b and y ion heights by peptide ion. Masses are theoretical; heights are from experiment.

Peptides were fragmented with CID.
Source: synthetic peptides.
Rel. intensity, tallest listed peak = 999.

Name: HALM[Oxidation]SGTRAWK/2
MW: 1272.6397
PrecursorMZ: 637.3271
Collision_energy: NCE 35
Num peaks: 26
209.103 367 b2
307.142 36 b6++
322.187 150 b3
333.192 58 y2
403.219 37 y7++
404.229 64 y3
435.716 36 b8++
469.223 123 b4
471.235 182 b9++
476.737 51 y8++
533.279 168 y9++
556.255 147 b5
560.330 124 y4
564.274 999 b10++
568.798 277 y10++
613.276 131 b6
661.378 36 y5
714.324 61 b7
718.399 94 y6
805.432 283 y7
870.425 150 b8
941.462 151 b9
952.467 230 y8
1065.551 509 y9
1127.542 175 b10
1136.588 105 y10

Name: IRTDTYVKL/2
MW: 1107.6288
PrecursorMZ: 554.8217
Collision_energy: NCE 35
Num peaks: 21
260.197 165 y2
270.192 10 b2
294.161 1 b5++
312.192 1 y5++
359.265 33 y3
371.240 3 b3
375.693 7 b6++
420.229 1 y7++
425.227 10 b7++
486.267 151 b4
489.274 49 b8++
498.280 303 y8++
522.329 20 y4
587.315 31 b5
623.376 95 y5
738.403 2 y6
750.378 228 b6
839.451 13 y7
849.446 999 b7
977.541 43 b8
995.552 4 y8

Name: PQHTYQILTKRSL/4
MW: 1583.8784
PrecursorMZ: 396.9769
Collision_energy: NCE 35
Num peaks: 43
110.071 1 H immonium
132.102 5 y1
168.448 49 y4+++
182.092 53 b3++
188.121 1 y3++
202.131 5 y5+++
219.134 27 y2
226.119 44 b2
232.616 40 b4++
252.169 19 y4++
302.692 81 y5++
314.148 58 b5++
363.178 156 b3
374.561 31 y9+++
375.235 85 y3
378.177 119 b6++
404.224 9 b10+++
408.243 216 y10+++
415.777 81 y7++
434.719 72 b7++
453.930 37 y11+++
456.258 26 b11+++
464.225 35 b4
479.806 653 y8++
485.269 999 b12+++
491.261 756 b8++
496.616 29 y12+++
503.330 142 y4
541.785 3 b9++
561.338 327 y9++
604.378 319 y5
611.861 89 y10++
627.289 11 b5
680.391 3 y11++
683.883 3 b11++
717.462 43 y6
727.399 2 b12++
755.347 37 b6
830.546 9 y7
868.431 9 b7
958.604 1 y8
981.515 1 b8
1121.668 1 y9

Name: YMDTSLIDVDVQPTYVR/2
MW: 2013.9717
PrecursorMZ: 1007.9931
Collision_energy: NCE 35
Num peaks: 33
295.111 1 b2
410.138 28 b3
437.251 33 y3
511.186 33 b4
538.298 22 y4
596.304 1 y10++
598.218 13 b5
635.351 999 y5
709.388 8 y12++
711.302 114 b6
763.410 588 y6
803.428 15 y14++
824.386 175 b7
860.941 17 y15++
862.478 171 y7
926.461 15 y16++
939.413 120 b8
977.505 597 y8
1038.481 200 b9
1076.573 166 y9
1153.508 112 b10
1191.600 644 y10
1252.577 204 b11
1304.684 338 y11
1380.635 317 b12
1417.769 84 y12
1477.688 5 b13
1504.801 36 y13
1578.736 19 b14
1605.848 5 y14
1720.875 12 y15
1741.799 15 b15
1840.867 26 b16

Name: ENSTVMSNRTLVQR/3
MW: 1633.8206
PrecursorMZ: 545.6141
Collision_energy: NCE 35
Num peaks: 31
175.119 11 y1
201.627 14 y3++
244.093 26 b2
258.169 20 y4++
303.178 38 y2
308.692 9 y5++
331.125 6 b3
386.743 30 y6++
402.246 262 y3
432.173 14 b4
443.764 136 y7++
487.281 542 y8++
510.232 32 b9++
515.330 101 y4
531.241 110 b5
552.801 999 y9++
560.756 12 b10++
602.335 453 y10++
616.378 63 y5
617.298 50 b11++
652.859 201 y11++
662.281 14 b6
696.375 275 y12++
730.862 12 b13++
749.313 12 b7
753.396 21 y13++
772.479 10 y6
863.356 4 b8
886.522 4 y7
973.554 2 y8
1104.594 1 y9

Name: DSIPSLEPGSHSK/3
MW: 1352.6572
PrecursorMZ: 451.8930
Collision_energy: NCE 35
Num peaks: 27
147.113 6 y1
186.106 2 y3++
203.066 18 b2
234.145 1 y2
258.132 1 y5++
306.659 26 y6++
316.150 33 b3
371.204 7 y3
413.203 14 b4
458.236 8 y4
471.238 12 y9++
500.235 4 b5
515.257 5 y5
519.764 999 y10++
560.767 3 b11++
576.306 98 y11++
604.283 11 b12++
612.310 29 y6
613.319 14 b6
619.822 4 y12++
741.353 1 y7
742.362 4 b7
839.415 1 b8
854.437 1 y8
896.436 1 b9
941.469 1 y9
983.468 1 b10

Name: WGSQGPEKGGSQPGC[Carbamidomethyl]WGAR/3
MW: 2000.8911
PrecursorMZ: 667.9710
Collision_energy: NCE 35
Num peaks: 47
244.108 34 b2
245.132 8 y4++
246.156 8 y2
303.178 48 y3
325.147 7 y5++
331.140 54 b3
353.658 5 y6++
402.185 567 y7++
459.199 85 b4
464.220 10 b9++
466.214 24 y8++
489.257 91 y4
492.730 24 b10++
509.730 7 y9++
516.220 49 b5
536.246 28 b11++
538.241 24 y10++
566.751 29 y11++
600.276 337 b12++
613.273 20 b6
630.799 52 y12++
649.287 101 y5
677.313 2 b14++
695.320 7 y13++
706.309 113 y6
742.315 56 b7
743.846 230 y14++
757.328 23 b15++
772.357 491 y15++
803.362 999 y7
836.386 90 y16++
850.368 17 b16++
870.410 44 b8
879.902 227 y17++
908.413 204 y18++
914.397 27 b18++
927.432 22 b9
931.420 22 y8
984.453 21 b10
1018.452 7 y9
1071.485 45 b11
1075.474 9 y10
1132.495 16 y11
1199.544 125 b12
1260.590 3 y12
1353.618 2 b14
1486.686 1 y14

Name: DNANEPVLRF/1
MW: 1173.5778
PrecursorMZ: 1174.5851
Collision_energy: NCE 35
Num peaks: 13
415.157 1 b4
435.271 5 y3
534.340 2 y4
544.200 12 b5
631.393 266 y5
641.253 2 b6
740.321 6 b7
760.435 16 y6
853.405 7 b8
874.478 11 y7
945.515 36 y8
1009.506 74 b9
1059.558 999 y9

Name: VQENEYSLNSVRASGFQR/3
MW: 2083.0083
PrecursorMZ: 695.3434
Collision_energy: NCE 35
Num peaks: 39
228.134 34 b2
254.137 1 y4++
297.653 1 y5++
303.178 1 y2
333.172 1 y6++
357.177 15 b3
411.222 12 y7++
450.246 1 y3
460.757 6 y8++
471.220 6 b4
504.273 21 y9++
507.267 8 y4
561.294 35 y10++
594.299 7 y5
600.262 28 b5
617.836 38 y11++
661.352 128 y12++
665.337 13 y6
710.347 2 b12++
742.884 209 y13++
763.326 9 b6
789.381 6 b14++
807.405 85 y14++
817.892 2 b15++
821.438 1 y7
850.358 4 b7
864.427 210 y15++
891.426 3 b16++
920.506 108 y8
928.948 999 y16++
963.442 2 b8
992.977 20 y17++
1007.538 1 y9
1077.485 2 b9
1121.581 1 y10
1164.517 1 b10
1234.665 1 y11
1263.585 1 b11
1490.723 1 b13